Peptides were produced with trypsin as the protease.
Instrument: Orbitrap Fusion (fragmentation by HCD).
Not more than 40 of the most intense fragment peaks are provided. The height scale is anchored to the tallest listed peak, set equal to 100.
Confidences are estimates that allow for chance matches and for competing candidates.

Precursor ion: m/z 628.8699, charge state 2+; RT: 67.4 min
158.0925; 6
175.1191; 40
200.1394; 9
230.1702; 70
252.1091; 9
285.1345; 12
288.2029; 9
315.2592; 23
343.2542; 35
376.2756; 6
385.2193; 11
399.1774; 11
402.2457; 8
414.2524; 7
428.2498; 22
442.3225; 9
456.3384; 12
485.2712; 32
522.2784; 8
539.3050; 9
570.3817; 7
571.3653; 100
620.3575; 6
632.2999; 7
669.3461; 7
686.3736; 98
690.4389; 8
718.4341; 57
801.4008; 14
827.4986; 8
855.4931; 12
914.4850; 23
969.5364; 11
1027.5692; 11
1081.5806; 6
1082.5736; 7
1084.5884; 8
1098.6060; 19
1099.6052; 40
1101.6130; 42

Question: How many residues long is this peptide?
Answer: It has 8 residues.

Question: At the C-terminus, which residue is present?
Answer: Residue: arginine (R).

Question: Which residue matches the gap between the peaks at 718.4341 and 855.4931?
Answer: The distance between the peaks is 137.0590, which fits the residue mass of histidine (H), 137.0589.

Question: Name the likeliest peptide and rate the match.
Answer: (+229.16)-LLDFHNIR
Certainty: 99%

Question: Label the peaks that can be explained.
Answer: 158.0925 (y1-NH3), 175.1191 (y1), 230.1702 (cleaved tag), 252.1091 (int(HN)), 285.1345 (int(FH)), 288.2029 (y2), 315.2592 (a1), 343.2542 (b1), 385.2193 (y3-NH3), 399.1774 (int(FHN)), 402.2457 (y3), 428.2498 (b5 2+), 456.3384 (b2), 485.2712 (b6 2+), 522.2784 (y4-NH3), 539.3050 (y4), 571.3653 (b3), 620.3575 (parent-NH3 2+), 669.3461 (y5-NH3), 686.3736 (y5), 690.4389 (a4), 718.4341 (b4), 801.4008 (y6), 827.4986 (a5), 855.4931 (b5), 914.4850 (y7), 969.5364 (b6)

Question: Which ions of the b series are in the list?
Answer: b1, b2, b3, b4, b5 and b6.

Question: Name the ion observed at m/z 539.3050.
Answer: m/z 539.3050: y4, the last 4 residues (HNIR), charge 1+.